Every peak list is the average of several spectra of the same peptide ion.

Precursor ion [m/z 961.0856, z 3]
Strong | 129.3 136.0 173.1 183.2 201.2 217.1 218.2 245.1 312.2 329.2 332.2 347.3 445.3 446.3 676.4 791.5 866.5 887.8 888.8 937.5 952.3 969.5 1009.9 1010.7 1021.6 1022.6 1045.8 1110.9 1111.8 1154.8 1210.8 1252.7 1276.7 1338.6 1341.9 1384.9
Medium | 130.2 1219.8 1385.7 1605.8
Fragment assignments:
| m/z | ion |
|---|---|
| 173.1 | a2 |
| 183.2 | b2-H2O |
| 201.2 | b2 |
| 218.2 | y2 |
| 312.2 | b3-H2O |
| 347.3 | y3 |
| 445.3 | b4 |
| 446.3 | y4 |
| 676.4 | y6 |
| 791.5 | y7 |
| 952.3 | y17^2 |
| 1009.9 | y18^2 |
| 1021.6 | y9 |
| 1045.8 | y19^2 |
| 1110.9 | y20^2 |
| 1154.8 | y21^2 |
| 1276.7 | y23^2 |
| 1338.6 | y12 |
| 1384.9 | y25^2 |
Proposed peptide: ISEDESMADAN[+0.9840]IEHSMVMVDETVEAK 0.99
Modified residues: deamidation on N11
Formula: C117H189N29O49S3
Bonds covered: 16 of 25

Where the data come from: Organism: Zea mays. Ions fragmented via HCD. MS2 resolution: low (0.5 m/z tolerance).